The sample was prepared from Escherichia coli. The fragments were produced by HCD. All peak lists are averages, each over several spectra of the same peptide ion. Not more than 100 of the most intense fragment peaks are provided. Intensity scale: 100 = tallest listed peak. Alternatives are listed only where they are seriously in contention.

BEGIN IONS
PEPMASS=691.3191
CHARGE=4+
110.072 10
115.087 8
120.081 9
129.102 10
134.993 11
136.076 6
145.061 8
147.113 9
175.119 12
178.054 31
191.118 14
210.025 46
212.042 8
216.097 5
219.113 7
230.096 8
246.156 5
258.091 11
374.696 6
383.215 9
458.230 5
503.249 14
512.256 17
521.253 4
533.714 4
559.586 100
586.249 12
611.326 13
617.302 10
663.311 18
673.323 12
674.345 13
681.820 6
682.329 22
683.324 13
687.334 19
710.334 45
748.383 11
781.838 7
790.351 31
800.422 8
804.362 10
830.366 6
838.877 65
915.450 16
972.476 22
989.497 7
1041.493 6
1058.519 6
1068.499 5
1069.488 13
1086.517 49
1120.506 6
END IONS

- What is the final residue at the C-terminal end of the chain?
  Arginine, R.

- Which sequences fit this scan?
  SGATRVDLDGNPC[Carbamidomethyl]GELDEQHVEHAR (99%)

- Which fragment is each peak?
  110.072,imm. H
145.061,b2+
175.119,y1+
216.097,b3+
230.096,int PC[Carbamidomethyl]-CO
246.156,y2+
258.091,int PC[Carbamidomethyl]
374.696,y6++
383.215,y3+
458.230,b9++
503.249,y8++
512.256,y4+
559.586,y14+++
611.326,y5+
617.302,y10++
681.820,y11++
687.334,b7+
710.334,y12++
748.383,y6+
781.838,y13-NH3++
790.351,y13++
800.422,b8+
830.366,y14-NH3++
838.877,y14++
915.450,b9+
972.476,b10+
1058.519,a11+
1068.499,b11-H2O+
1069.488,b11-NH3+
1086.517,b11+
1120.506,y9+